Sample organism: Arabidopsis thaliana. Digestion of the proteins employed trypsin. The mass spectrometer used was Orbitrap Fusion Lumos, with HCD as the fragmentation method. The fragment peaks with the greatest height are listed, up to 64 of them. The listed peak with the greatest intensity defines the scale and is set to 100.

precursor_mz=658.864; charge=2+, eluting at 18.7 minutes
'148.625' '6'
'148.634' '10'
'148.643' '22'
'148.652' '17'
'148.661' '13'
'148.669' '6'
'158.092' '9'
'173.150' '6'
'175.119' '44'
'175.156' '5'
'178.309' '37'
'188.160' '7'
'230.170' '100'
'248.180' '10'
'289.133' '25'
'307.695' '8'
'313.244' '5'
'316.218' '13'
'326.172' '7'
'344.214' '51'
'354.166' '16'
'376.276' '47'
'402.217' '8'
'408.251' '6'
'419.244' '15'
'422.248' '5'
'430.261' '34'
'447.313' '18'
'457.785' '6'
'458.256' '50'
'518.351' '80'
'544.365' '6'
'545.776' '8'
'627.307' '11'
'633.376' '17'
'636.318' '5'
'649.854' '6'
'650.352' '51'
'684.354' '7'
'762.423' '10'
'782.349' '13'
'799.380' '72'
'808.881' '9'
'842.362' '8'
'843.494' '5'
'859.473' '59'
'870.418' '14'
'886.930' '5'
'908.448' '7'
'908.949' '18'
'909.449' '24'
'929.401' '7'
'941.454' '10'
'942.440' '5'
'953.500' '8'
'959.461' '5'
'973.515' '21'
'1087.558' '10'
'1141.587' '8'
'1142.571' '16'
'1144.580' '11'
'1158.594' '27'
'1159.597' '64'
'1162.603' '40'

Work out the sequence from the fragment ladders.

The precursor m/z of 658.864 at charge 2+ translates to a neutral mass of 1315.713 Da.

y ions read from the C-terminal end; the starting point is water plus a proton (19.018):
y1 376.276: +357.258 = K(+229.16)
y2 447.313: +71.037 = A
y3 518.351: +71.038 = A
y4 633.376: +115.025 = D
y5 762.423: +129.047 = E
y6 859.473: +97.050 = P
y7 973.515: +114.042 = N
Step from the last y ion to MH+: 343.21 = N with the terminal +229.16

b ladder, starting at 1.007 for a proton, read from the N-terminus:
b1 344.214: +343.207 = N with the terminal +229.16
b2 458.256: +114.042 = N
b4 684.354: +226.098 = a gap that could be E + P
b5 799.380: +115.026 = D
b6 870.418: +71.038 = A
b7 941.454: +71.036 = A
From the last b ion to the whole peptide (MH+, less water): 357.26 = K(+229.16)

Assigned peptide (tmt)-NNPEDAAK(tmt), theoretical mass 1315.714 Da.

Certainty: 99%
Peak labels: [(230.170, "whole tag"), (316.218, "a1"), (344.214, "b1"), (376.276, "y1"), (430.261, "a2"), (447.313, "y2"), (458.256, "b2"), (518.351, "y3"), (633.376, "y4"), (649.854, "prec-H2O++"), (650.352, "prec-NH3++"), (684.354, "b4"), (762.423, "y5"), (782.349, "b5-NH3"), (799.380, "b5"), (859.473, "y6"), (870.418, "b6"), (941.454, "b7"), (973.515, "y7")]